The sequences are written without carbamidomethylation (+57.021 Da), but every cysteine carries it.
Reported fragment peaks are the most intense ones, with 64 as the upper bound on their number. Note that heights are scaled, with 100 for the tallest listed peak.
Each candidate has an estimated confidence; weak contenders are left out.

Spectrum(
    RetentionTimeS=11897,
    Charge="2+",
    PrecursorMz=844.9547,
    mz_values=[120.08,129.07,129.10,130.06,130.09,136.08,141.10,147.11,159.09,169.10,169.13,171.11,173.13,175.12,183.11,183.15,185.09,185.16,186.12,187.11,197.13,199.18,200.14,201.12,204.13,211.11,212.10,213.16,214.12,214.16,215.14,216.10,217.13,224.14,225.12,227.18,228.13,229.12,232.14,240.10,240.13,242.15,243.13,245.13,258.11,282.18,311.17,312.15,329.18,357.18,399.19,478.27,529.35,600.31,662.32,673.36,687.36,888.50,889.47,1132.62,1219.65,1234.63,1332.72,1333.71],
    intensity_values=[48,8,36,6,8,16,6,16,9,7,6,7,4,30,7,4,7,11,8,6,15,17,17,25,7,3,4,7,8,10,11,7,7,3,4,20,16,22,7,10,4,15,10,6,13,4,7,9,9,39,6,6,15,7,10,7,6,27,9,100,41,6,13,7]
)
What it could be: {"VEQLSPFPFDLLQR": "99%"}
Elemental formula: C79H121N19O22
Calculated mass: 1687.8934 Da
Cleavages seen: 7 of 13
Taxon: Taeniopygia guttata
Ion assignments:
m/z 120.08: immonium F
m/z 175.12: y1
m/z 185.09: internal SP
m/z 199.18: internal LL-CO
m/z 201.12: a2
m/z 211.11: b2-H2O
m/z 214.16: internal QL-CO
m/z 217.13: internal PF-CO
m/z 227.18: internal LL
m/z 229.12: b2
m/z 240.10: internal EQ-H2O
m/z 242.15: internal QL
m/z 245.13: internal PF
m/z 258.11: internal EQ
m/z 329.18: a3
m/z 357.18: b3
m/z 529.35: y4
m/z 888.50: y7
m/z 1132.62: y9
m/z 1219.65: y10
m/z 1332.72: y11

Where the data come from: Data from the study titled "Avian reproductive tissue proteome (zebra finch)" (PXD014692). Taxonomy: Taeniopygia guttata. Conditions of this sample: run type: fraction series; extract: RIPA buffer protein extract, SDS-PAGE in-gel tryptic digest. Protease used: trypsin. The instrument in this experiment was Q Exactive; ions were fragmented by HCD.